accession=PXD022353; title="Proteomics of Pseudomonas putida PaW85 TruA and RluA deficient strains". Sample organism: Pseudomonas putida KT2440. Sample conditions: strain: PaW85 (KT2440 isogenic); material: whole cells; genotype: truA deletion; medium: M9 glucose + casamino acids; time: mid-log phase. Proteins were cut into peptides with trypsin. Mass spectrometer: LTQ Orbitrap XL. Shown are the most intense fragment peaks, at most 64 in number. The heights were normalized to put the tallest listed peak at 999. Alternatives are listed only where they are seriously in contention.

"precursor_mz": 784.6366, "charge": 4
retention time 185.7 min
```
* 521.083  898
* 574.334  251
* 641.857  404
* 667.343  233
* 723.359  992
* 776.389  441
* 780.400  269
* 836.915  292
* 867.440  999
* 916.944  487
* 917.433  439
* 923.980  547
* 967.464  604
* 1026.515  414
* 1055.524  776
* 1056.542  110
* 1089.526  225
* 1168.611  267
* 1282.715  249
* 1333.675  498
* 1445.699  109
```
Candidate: GSDAGKFLQGQLTC[+57.0215]NINYLSQEHASLGAR, 90%
Modified residues: carbamidomethylation on C14
Molecular formula: C133H211N41O45S
Intensity explained: 47%
Bond coverage: 9 of 28
Protein match: Uncharacterized protein (PP_1423, Q88MZ5)
Position in protein: 20-48
Taxon: Pseudomonas putida
Order not shown by the fragments: G1-L8, Q9-Q11, N15-I16, N17-Y18, S20-H23, A24-R29
Labelled peaks: 574.334 is y6, 1055.524 is y10, 1168.611 is y11 +L, 1445.699 is y13 +NY, 723.359 is y13++, 836.915 is y15++ +NI, 916.944 is y16++ +C[+57.0215], 967.464 is y17++ +T, 776.389 is b8, 1089.526 is b11 +QGQ